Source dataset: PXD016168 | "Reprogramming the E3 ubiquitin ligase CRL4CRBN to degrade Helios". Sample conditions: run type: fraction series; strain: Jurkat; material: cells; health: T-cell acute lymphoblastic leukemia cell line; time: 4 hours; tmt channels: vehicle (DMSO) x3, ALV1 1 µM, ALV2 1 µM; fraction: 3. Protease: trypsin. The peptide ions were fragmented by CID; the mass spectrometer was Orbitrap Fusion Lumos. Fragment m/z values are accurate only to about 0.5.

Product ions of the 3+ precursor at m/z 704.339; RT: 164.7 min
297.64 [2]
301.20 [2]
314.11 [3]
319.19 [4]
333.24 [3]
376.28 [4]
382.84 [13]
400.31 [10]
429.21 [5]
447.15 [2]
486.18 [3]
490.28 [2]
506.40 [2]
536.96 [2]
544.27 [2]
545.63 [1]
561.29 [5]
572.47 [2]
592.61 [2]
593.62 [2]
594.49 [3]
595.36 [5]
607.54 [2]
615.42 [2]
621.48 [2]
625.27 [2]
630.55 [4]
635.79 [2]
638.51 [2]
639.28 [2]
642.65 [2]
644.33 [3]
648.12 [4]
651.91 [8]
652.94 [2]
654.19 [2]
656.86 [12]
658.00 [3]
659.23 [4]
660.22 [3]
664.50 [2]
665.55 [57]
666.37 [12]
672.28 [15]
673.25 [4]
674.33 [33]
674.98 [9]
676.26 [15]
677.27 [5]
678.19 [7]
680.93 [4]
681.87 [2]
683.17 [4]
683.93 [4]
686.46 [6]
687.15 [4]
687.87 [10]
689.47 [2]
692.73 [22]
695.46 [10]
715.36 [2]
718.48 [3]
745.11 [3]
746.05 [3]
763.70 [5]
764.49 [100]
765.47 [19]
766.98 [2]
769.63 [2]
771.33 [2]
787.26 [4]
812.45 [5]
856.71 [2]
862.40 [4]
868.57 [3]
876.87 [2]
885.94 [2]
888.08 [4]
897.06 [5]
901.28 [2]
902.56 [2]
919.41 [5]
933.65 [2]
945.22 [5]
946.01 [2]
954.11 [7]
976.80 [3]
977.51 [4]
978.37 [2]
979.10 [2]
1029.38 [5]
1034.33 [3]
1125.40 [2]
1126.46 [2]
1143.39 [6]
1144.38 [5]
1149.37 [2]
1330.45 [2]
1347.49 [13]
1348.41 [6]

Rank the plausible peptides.
[TMT6plex]-AVPPAVPTDDGWDNQNW [confident, 99%]

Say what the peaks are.
b6 764.49 | b5 665.55 | y11^2 674.33 | b6 iso1 765.47 | y5 676.26 | y11 1347.49 | b6^2 382.84 | b5 iso1 666.37 | b2 400.31 | y11 iso1 1348.41 | y3-18 429.21 | y5 iso1 677.27 | y4 561.29 | y7 919.41 | y5-17 659.23 | y2 319.19 | y6 862.40 | b4 594.49 | y8 1034.33 | y3 447.15 | y9 1149.37

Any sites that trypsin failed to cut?
The peptide contains none.

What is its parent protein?
ADP-ribosylation factor GTPase-activating protein 1 (ARFGAP1, Q8N6T3), residues 390 to 406.

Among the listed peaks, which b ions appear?
b2, b4, b5 and b6.